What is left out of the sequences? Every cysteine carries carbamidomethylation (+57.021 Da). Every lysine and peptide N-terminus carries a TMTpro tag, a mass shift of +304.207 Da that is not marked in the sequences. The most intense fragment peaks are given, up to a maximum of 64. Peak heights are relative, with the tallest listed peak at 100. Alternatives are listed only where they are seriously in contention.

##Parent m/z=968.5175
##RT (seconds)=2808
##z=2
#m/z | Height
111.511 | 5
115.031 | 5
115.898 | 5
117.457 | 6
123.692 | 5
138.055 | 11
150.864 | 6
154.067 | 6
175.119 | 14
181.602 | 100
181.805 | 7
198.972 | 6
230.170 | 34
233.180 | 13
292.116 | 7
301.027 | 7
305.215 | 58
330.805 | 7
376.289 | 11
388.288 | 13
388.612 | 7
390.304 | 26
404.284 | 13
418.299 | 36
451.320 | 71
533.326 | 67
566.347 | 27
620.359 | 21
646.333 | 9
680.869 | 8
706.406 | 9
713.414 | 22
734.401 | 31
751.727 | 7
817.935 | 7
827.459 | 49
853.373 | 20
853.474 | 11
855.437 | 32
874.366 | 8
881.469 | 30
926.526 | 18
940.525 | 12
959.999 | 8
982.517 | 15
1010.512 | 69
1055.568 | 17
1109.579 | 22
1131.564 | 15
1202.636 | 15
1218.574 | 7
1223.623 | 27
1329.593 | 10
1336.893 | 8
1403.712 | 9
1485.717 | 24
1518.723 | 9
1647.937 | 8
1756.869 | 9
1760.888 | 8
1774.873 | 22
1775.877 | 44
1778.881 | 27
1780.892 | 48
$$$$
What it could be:
1) LDSNFEVNFDK	0.99
Formula: C75[13C]14H136N16[15N]4O27
Error: -1.6 ppm
Explained intensity: 53%
Bonds covered: 10 of 10
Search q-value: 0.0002
Taxon: Mus musculus
Precursor neutral mass: 1935.020 Da
Stretches of unproven order: none
Fragment ions: 305.22: intact tag, 390.30: a_1, 418.30: b_1, 451.32: y_1, 533.33: b_2, 566.35: y_2, 620.36: b_3, 706.41: a_4, 713.41: y_3, 734.40: b_4, 827.46: y_4, 853.47: a_5, 881.47: b_5, 926.53: y_5, 960.00: precursor-NH3 2+, 982.52: a_6, 1010.51: b_6, 1055.57: y_6, 1109.58: b_7, 1202.64: y_7, 1223.62: b_8, 1403.71: y_9, 1485.72: b_10

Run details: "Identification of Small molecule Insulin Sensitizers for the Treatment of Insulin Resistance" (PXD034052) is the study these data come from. The sample derives from Mus musculus. The study develops a luminescence-based high-throughput assay for GLUT4 translocation and identifies a small-molecule insulin sensitizer that acts through Unc119 proteins, independently of PPAR. Proteomics samples were TMTpro 16-plex labelled, pooled and fractionated, so each run holds a mix of conditions. Conditions of this sample: multiplex: pooled TMTpro-16plex channels of mixed experimental conditions. Protease used: trypsin. Recorded with HCD fragmentation (instrument: Orbitrap Eclipse).